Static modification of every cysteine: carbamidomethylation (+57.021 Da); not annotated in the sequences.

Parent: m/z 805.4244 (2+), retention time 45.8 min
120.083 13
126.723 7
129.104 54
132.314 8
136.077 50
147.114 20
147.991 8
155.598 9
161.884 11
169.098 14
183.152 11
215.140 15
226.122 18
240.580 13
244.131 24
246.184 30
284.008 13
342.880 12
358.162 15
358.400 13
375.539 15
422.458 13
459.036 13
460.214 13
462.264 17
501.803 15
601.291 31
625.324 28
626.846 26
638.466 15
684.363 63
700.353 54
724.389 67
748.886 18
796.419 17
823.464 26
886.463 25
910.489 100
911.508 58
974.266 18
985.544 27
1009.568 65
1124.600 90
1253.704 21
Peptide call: LEDKDVSVVYSEVK 0.99
Modifications: none; Elemental formula: C71H116N16O26; Error: +5.9 ppm; Bonds covered: 12 of 13; Residues whose order the peaks leave open: S11-E12
Peak labels:
y1-H2O	129.104
Y immonium	136.077
y1	147.114
a2	215.140
int. DK	244.131
y2	246.184
b3	358.162
y4	462.264
b5	601.291
y5	625.324
y11 2+	626.846
y12 2+	684.363
b6	700.353
y6	724.389
y13 2+	748.886
prec-H2O 2+	796.419
y7	823.464
b8	886.463
y8	910.489
b9	985.544
y9	1009.568
y10	1124.600

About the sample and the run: Derived from Homo sapiens. The peptide ions were fragmented by HCD.